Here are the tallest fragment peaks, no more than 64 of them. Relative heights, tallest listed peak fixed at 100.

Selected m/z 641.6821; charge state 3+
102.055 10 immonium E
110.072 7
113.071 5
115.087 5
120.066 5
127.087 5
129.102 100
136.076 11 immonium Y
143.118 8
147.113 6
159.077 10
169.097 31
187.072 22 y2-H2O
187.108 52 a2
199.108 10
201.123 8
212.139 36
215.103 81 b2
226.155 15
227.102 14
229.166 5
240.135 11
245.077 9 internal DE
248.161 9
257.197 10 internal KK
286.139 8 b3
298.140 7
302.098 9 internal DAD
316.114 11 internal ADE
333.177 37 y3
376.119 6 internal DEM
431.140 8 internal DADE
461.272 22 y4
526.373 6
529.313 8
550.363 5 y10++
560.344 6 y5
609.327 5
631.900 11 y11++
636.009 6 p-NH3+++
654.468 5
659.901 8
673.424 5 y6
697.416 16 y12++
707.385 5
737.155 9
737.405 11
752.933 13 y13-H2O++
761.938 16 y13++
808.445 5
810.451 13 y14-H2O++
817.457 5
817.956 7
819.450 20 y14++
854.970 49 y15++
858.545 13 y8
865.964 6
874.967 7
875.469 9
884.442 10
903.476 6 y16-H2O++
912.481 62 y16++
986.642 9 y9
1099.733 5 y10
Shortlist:
- VDADEMYLKGKLVKKEG [0.99]
Modifications: none; Chemical formula: C85H143N21O27S; Error: +3.2 ppm; Intensity explained: 58%; Stretches of unproven order: G10-K11, K15-G17

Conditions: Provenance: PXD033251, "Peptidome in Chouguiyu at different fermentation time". Derived from Siniperca chuatsi. Fish homogenised in 0.01 M HCl, ethanol precipitation of protein, desalting, lyophilisation, Oasis HLB and MCX cleanup; Easy-nLC 1200 C18 90 min gradient, Q Exactive HF-X positive mode, m/z 350-1500, data-dependent top-20 MS/MS. The sample: material: fermented fish (Chouguiyu); treatment: spontaneous fermentation; time: 8 days fermentation; extract: peptide extract (0.01 M HCl, ethanol deproteinised). Sample preparation did not include digestion with a protease. Fragmented by HCD.